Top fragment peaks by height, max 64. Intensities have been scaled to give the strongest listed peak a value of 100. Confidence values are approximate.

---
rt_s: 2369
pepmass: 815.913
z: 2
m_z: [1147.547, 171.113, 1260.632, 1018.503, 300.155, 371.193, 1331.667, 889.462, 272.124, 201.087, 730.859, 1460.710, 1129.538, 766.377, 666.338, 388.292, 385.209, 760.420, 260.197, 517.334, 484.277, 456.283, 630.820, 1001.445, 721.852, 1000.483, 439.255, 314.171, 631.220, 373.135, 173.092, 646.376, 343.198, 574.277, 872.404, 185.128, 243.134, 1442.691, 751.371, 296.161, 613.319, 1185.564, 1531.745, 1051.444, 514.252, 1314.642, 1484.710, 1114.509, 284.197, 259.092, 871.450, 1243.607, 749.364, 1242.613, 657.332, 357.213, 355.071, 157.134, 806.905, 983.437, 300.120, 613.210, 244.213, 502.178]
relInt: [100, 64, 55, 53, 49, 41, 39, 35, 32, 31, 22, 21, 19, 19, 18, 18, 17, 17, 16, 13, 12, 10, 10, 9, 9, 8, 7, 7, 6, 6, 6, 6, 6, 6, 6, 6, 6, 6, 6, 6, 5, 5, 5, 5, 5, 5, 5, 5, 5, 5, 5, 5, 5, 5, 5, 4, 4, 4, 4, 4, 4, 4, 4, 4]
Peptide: VAEALEEENEEKLK
Est. probability: 99%
Could also be: none
Mods: none
Molecular formula: C69H115N17O28
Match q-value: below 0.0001
Source protein: Uncharacterized protein (EHI_083620, C4M946)
Protein positions: 955-968
Neutral mass: 1629.811 Da
Assigned peaks: 157.134: int AL-CO; 171.113: b2; 173.092: int AE-CO; 185.128: int AL; 201.087: int AE; 243.134: int LE; 259.092: int EE; 260.197: y2; 272.124: int AEA; 296.161: int EAL-H2O; 300.155: b3; 314.171: int EAL; 343.198: a4; 371.193: b4; 373.135: int EEN; 385.209: int AEAL; 388.292: y3; 456.283: a5; 484.277: b5; 502.178: int EEEN; 517.334: y4; 574.277: y9++; 613.319: b6; 630.820: y10++; 646.376: y5; 657.332: y11-H2O++; 666.338: y11++; 721.852: y12-H2O++; 730.859: y12++; 760.420: y6; 766.377: y13++; 806.905: p-H2O++; 871.450: y7-H2O; 889.462: y7; 1018.503: y8; 1129.538: y9-H2O; 1147.547: y9; 1242.613: y10-H2O; 1243.607: y10-NH3; 1260.632: y10; 1314.642: y11-NH3; 1331.667: y11; 1442.691: y12-H2O; 1460.710: y12; 1484.710: b13; 1531.745: y13

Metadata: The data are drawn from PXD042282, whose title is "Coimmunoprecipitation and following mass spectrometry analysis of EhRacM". Organism of origin: Entamoeba histolytica HM-1:IMSS. Conditions of this sample: strain: HM-1:IMSS; material: trophozoites; genotype: HA-EhRacM overexpression; treatment: DSP crosslinking; medium: BIS medium; extract: anti-HA co-immunoprecipitation eluate. Cleaved with trypsin. Run on Orbitrap Fusion Lumos.